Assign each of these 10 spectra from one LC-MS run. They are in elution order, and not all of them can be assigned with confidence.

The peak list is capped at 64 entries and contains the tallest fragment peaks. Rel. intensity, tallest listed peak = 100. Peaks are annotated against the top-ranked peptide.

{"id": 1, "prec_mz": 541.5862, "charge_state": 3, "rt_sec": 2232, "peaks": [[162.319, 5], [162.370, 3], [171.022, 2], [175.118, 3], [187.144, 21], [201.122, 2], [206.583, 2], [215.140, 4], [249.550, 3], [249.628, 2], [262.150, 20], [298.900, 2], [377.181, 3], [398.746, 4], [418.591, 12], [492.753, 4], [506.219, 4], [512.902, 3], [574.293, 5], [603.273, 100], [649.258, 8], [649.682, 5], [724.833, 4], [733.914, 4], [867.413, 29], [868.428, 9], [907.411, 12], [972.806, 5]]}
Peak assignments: y5 = 603.273 | y2 = 262.150 | b7 = 907.411 | y4 = 506.219 | b12^2+ = 724.833 | y1 = 175.118 | y3 = 377.181
Best hit: VKEFC(cam)ENLPEDSR - strong, 90%

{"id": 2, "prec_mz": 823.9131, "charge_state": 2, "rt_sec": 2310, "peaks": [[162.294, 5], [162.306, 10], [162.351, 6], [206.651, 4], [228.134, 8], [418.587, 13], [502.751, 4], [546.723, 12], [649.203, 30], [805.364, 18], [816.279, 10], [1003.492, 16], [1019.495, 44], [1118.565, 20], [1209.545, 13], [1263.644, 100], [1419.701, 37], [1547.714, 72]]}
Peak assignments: y10 = 1019.495 | y14 = 1419.701 | y11 = 1118.565 | y8 = 805.364 | b2 = 228.134
Best hit: VQTAEVTLSGGEAEQK - strong, 90%

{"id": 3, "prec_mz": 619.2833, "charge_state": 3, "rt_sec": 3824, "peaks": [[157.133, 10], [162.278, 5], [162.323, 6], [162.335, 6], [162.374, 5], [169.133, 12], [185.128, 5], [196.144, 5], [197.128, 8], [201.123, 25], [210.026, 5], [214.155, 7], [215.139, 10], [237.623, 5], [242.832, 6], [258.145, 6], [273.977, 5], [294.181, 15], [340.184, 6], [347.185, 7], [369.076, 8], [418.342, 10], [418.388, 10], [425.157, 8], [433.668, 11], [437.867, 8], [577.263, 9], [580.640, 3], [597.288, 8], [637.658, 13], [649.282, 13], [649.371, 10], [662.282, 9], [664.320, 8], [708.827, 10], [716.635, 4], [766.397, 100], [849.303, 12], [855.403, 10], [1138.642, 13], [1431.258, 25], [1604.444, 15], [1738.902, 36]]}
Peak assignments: y6 = 766.397 | y2 = 294.181 | b7 = 849.303 | b7^2+ = 425.157
Best hit: M(ox)DKNNDDQITLEEFK - weak, 40%

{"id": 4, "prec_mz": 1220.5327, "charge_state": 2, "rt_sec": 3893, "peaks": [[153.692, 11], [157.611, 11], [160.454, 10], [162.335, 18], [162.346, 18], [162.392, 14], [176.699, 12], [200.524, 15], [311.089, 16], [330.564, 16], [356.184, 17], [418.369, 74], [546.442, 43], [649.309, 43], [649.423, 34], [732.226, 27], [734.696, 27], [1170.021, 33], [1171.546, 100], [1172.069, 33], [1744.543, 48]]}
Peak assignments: -
Best hit: no reliable match

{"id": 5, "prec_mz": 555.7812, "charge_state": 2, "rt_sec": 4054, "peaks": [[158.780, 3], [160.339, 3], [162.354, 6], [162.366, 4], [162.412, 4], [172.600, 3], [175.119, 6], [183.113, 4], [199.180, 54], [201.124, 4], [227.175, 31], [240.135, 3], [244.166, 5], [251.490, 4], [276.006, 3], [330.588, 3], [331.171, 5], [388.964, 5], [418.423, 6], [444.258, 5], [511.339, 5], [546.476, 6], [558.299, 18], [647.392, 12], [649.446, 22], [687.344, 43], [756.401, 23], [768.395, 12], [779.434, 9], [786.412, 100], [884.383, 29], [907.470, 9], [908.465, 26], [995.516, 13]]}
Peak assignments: -
Best hit: unassigned

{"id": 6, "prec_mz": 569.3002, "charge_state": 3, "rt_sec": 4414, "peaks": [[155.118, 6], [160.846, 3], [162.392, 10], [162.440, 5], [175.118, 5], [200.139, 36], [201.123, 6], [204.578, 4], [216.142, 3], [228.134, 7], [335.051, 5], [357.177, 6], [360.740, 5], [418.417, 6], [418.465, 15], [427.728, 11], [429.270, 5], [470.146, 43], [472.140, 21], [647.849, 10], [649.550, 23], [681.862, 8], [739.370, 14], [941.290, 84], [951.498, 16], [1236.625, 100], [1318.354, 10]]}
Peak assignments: y12 = 1236.625 | a2 = 200.139 | y9 = 951.498 | y8^2+ = 427.728 | b2 = 228.134 | b3 = 357.177 | y1 = 175.118
Best hit: NIEIPTSPHDSGIGLR - strong, 90%

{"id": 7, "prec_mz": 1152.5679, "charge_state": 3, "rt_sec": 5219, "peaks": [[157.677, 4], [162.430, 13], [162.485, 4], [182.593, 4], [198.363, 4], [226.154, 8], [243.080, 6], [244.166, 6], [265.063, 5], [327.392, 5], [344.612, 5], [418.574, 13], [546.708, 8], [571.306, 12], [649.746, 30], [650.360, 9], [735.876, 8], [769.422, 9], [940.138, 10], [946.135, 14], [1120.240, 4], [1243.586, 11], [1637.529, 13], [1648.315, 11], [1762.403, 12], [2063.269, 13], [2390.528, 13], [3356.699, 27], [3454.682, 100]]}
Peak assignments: -
Best hit: unidentified

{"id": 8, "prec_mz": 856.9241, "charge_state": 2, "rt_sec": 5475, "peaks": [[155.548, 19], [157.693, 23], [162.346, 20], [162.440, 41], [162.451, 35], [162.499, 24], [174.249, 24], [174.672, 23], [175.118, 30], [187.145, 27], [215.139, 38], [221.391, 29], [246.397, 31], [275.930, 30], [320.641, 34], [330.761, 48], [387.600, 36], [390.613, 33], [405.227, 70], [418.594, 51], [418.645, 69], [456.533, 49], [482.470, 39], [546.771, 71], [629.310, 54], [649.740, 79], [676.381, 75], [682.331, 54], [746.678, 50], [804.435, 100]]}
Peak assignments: y7 = 804.435 | y6 = 676.381 | y3 = 405.227 | b2 = 215.139 | y1 = 175.118 | a2 = 187.145
Best hit: TLATQNS(ph)LQTAVMVR - weak, 50%; alternatively TLAT(ph)QNSLQTAVMVR - very weak, 30%
The fragments leave the site open.

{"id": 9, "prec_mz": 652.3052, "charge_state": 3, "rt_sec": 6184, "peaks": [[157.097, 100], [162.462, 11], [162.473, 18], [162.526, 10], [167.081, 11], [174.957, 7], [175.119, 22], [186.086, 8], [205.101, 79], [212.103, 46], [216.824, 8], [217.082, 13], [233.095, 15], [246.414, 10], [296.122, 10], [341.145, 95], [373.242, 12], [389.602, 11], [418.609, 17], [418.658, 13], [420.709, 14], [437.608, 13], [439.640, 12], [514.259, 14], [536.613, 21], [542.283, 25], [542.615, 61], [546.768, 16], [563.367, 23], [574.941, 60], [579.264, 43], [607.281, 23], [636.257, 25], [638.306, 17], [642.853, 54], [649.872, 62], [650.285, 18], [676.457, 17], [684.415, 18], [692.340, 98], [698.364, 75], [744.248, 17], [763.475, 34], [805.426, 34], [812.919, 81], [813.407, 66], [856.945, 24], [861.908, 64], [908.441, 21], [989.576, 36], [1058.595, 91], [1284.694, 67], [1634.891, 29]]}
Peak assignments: -
Best hit: no peptide assigned

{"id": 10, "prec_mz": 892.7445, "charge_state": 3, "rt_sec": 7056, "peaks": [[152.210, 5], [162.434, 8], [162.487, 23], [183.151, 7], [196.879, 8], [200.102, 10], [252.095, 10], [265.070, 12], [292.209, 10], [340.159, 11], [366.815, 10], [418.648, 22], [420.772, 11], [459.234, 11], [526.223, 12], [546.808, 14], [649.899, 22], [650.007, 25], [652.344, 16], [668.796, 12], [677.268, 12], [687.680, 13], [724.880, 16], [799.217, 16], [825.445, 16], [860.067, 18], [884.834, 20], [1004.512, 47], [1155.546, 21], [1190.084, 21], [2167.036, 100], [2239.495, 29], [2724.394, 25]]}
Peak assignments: y18^2+ = 1004.512 | y22-H3PO4^2+ = 1190.084 | y21^2+ = 1155.546 | prec-H3PO4^3+ = 860.067 | y13^2+ = 724.880 | b4-H3PO4 = 340.159 | b2 = 200.102
Best hit: AQS(ph)AAC(cam)MEVSLPVSSLTEGYPSRR - weak, 60%

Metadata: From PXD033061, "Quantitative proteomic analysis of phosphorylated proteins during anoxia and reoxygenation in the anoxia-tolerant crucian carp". The sample comes from Carassius carassius. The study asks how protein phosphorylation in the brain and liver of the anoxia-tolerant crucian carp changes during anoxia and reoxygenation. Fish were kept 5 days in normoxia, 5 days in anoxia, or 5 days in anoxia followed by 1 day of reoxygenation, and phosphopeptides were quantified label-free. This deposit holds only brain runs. The sample: material: brain; extract: phosphopeptides (TiO2 enrichment). Digestion was done with trypsin. Measurements were performed with Q Exactive as the instrument.